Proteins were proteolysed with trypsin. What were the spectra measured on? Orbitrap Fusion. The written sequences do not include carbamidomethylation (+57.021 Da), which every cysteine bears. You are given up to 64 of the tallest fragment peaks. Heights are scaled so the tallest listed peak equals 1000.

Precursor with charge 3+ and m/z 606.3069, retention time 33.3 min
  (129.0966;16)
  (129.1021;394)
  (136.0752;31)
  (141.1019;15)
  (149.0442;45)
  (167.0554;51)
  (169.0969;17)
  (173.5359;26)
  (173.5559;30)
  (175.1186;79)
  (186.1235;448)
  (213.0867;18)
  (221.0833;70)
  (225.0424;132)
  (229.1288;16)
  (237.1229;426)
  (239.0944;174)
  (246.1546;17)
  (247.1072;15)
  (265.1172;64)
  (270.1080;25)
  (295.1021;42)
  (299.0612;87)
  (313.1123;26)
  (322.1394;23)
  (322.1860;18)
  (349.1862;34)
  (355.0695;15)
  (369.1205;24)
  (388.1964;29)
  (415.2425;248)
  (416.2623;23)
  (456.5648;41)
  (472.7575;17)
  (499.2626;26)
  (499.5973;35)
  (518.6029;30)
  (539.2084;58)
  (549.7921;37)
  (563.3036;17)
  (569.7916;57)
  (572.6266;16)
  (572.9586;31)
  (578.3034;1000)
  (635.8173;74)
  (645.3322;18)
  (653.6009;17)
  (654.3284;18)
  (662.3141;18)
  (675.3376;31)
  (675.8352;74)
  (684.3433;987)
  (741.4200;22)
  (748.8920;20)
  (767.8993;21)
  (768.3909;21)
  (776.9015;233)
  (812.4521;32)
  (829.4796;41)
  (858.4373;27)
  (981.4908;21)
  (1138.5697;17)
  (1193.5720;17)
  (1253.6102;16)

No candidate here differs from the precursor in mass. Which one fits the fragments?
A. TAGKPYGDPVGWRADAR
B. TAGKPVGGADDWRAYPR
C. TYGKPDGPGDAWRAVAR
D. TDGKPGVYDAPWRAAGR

The answer is TYGKPDGPGDAWRAVAR, option C.

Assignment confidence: 0.99
Explained peaks: Y immonium at 136.08, y1 at 175.12, GK internal at 186.12, PD internal at 213.09, y2-17 at 229.13, a2 at 237.12, y2 at 246.15, b2-18 at 247.11, b2 at 265.12, PDG internal at 270.11, b3 at 322.14, YGK internal at 349.19, y7^2+ at 415.24, y4 at 416.26, y8^2+ at 472.76, y14^3+ at 499.26, y14^3+ M+1 at 499.60, PDGPGD internal at 539.21, y10^2+ at 549.79, y11-17^2+ at 569.79, y16^3+ at 572.63, y16^3+ M+1 at 572.96, y11^2+ at 578.30, y12^2+ at 635.82, b6 at 662.31, y13-18^2+ at 675.34, y13-17^2+ at 675.84, y13^2+ at 684.34, y6-17 at 741.42, y15-18^2+ at 767.90, y15-17^2+ at 768.39, y15^2+ at 776.90, y7-17 at 812.45, y7 at 829.48, y16^2+ at 858.44, y11-17 at 1138.57, y12-17 at 1253.61